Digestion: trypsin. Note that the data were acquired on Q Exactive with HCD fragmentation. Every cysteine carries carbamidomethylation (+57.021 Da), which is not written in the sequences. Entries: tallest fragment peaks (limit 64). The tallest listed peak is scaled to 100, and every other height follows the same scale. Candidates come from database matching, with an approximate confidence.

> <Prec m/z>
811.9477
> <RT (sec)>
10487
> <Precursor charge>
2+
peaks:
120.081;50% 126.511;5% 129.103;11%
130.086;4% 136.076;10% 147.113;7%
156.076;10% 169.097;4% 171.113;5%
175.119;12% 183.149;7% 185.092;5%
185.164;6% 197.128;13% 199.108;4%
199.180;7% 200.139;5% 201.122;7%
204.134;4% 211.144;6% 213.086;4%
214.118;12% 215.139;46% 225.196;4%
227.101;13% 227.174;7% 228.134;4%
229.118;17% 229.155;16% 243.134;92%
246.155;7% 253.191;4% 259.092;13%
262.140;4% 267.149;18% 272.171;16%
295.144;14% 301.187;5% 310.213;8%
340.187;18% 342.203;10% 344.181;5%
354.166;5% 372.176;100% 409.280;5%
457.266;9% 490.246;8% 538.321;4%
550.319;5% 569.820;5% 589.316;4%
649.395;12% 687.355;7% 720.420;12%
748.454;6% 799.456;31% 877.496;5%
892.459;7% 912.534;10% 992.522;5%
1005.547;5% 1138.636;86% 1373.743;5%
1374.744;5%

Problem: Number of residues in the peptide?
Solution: Length: 14 residues.

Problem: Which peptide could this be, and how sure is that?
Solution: IEEIPELPLVVEDK
Estimated probability: 99%

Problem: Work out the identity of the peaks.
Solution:
y1-H2O	129.103
y1-NH3	130.086
y1	147.113
IP-CO internal	183.149
PE-CO internal	199.108
VE-CO internal	201.122
IP internal	211.144
a2	215.139
PE internal	227.101
VE internal	229.118
b2	243.134
EE internal	259.092
y2	262.140
PLV internal	310.213
EIP internal	340.187
a3	344.181
b3-H2O	354.166
b3	372.176
PLVV internal	409.280
y4	490.246
PLVVE internal	538.321
PELPL internal	550.319
y10++	569.820
y5	589.316
PELPLV internal	649.395
y7	799.456
y8	912.534
y10	1138.636

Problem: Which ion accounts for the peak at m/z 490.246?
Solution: You are looking at y4 at m/z 490.246, which corresponds to the last 4 residues (VEDK), charge 1+.

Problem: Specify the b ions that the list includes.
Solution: b2 and b3.

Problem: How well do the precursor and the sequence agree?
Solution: The expected m/z is 811.9480, making the error -0.4 ppm.

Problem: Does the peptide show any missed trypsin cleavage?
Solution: No.